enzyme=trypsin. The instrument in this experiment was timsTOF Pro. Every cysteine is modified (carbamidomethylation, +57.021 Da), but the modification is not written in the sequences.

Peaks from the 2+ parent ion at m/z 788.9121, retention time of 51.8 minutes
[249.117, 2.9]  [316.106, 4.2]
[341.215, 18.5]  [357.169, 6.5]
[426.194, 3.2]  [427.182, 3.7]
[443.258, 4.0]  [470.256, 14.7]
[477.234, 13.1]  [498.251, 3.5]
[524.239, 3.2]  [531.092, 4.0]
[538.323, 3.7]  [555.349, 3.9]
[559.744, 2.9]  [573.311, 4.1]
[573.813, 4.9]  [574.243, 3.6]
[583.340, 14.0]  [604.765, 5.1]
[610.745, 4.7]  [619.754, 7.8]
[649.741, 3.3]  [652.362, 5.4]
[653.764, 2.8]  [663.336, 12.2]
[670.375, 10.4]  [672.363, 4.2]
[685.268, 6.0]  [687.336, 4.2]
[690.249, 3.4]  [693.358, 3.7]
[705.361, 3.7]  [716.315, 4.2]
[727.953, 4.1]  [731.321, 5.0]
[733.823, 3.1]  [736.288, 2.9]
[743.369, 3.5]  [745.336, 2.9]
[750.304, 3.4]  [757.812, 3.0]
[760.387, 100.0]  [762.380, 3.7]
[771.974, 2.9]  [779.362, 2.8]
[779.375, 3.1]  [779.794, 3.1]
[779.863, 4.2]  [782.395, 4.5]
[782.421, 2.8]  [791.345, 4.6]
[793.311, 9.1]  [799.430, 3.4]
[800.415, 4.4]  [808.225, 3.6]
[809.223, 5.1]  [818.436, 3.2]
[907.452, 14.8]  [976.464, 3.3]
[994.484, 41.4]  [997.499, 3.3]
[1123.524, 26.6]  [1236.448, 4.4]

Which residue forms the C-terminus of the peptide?
Residue: arginine (R).

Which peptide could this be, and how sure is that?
{"LLNLESFPSVSQSR": 0.99}

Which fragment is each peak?
341.215: b3+, 470.256: int. LNLE, 477.234: y4+, 583.340: b5+, 652.362: b6-H2O+, 663.336: y6+, 670.375: b6+, 743.369: y7-NH3+, 760.387: y7+, 799.430: b7-H2O+, 800.415: b7-NH3+, 907.452: y8+, 976.464: y9-H2O+, 994.484: y9+, 1123.524: y10+

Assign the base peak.
Identity of m/z 760.387: y7+ - the last 7 residues (PSVSQSR), charge 1+.

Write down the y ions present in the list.
y4, y6, y7, y8, y9 and y10.

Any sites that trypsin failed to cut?
No missed sites.

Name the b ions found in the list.
b3, b5 and b6.